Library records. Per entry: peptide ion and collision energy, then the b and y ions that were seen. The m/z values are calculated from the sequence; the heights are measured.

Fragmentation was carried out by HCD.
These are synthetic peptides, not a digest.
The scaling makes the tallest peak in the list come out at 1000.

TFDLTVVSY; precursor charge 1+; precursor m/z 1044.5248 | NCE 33
- 677.350|105 = b6
- 578.282|179 = b5
- 477.234|210 = b4
- 368.182|48 = y3
- 364.150|1000 = b3
- 269.113|82 = y2
- 249.123|202 = b2

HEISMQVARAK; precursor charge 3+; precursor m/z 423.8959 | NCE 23
- 726.324|438 = b6
- 672.415|257 = y6
- 598.265|426 = b5
- 566.811|403 = y10(2+)
- 562.287|126 = b10(2+)
- 544.357|1000 = y5
- 526.769|41 = b9(2+)
- 502.289|230 = y9(2+)
- 467.225|518 = b4
- 445.747|92 = y8(2+)
- 445.288|863 = y4
- 413.200|31 = b7(2+)
- 402.231|112 = y7(2+)
- 380.193|65 = b3
- 374.251|31 = y3
- 363.666|196 = b6(2+)
- 336.711|104 = y6(2+)
- 272.682|157 = y5(2+)
- 267.109|184 = b2
- 223.148|26 = y4(2+)
- 147.113|102 = y1

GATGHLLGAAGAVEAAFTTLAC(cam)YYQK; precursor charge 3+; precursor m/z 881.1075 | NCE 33
- 1565.730|36 = y13
- 1494.770|48 = b17
- 1365.651|142 = y11
- 1347.702|181 = b16
- 1294.614|308 = y10
- 1276.664|154 = b15
- 1205.627|129 = b14
- 1147.545|439 = y9
- 1076.585|296 = b13
- 1046.498|393 = y8
- 977.516|1000 = b12
- 945.450|313 = y7
- 906.479|344 = b11
- 849.458|293 = b10
- 832.366|867 = y6
- 798.412|37 = b18(2+)
- 778.421|298 = b9
- 761.329|599 = y5
- 747.889|67 = b17(2+)
- 707.383|116 = b8
- 674.354|209 = b16(2+)
- 650.362|292 = b7
- 638.836|488 = b15(2+)
- 603.317|740 = b14(2+)
- 601.298|406 = y4
- 538.796|451 = b13(2+)
- 537.278|229 = b6
- 489.262|761 = b12(2+)
- 473.229|19 = y7(2+)
- 453.743|338 = b11(2+)
- 438.235|536 = y3
- 425.233|50 = b10(2+)
- 424.194|77 = b5
- 301.153|35 = y4(2+)
- 275.171|285 = y2
- 147.113|252 = y1
- 129.066|73 = b2

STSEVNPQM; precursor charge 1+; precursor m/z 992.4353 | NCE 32
- 504.230|77 = b5
- 489.213|168 = y4
- 405.162|168 = b4
- 375.170|1000 = y3
- 278.117|167 = y2
- 189.087|99 = b2

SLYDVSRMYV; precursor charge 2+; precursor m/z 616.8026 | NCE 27
- 1032.482|1000 = y8
- 952.456|397 = b8
- 869.419|623 = y7
- 754.392|182 = y6
- 655.323|387 = y5
- 411.211|139 = b7(2+)
- 281.150|157 = y2
- 201.123|471 = b2
- 118.086|276 = y1

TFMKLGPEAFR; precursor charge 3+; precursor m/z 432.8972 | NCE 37
- 1048.561|13 = y9
- 917.520|161 = y8
- 789.425|1000 = y7
- 676.341|977 = y6
- 619.320|257 = y5
- 524.784|6 = y9(2+)
- 522.267|134 = y4
- 459.264|97 = y8(2+)
- 393.224|280 = y3
- 338.674|4 = y6(2+)
- 322.187|69 = y2
- 310.164|65 = y5(2+)
- 249.123|81 = b2
- 175.119|215 = y1

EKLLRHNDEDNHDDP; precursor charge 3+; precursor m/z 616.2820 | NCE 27
- 866.388|975 = b14(2+)
- 808.874|399 = b13(2+)
- 795.351|1000 = y13(2+)
- 751.361|145 = b12(2+)
- 738.809|597 = y12(2+)
- 625.810|207 = b10(2+)
- 597.226|163 = y5
- 371.229|192 = b3
- 258.145|132 = b2
- 231.098|453 = y2
- 116.071|987 = y1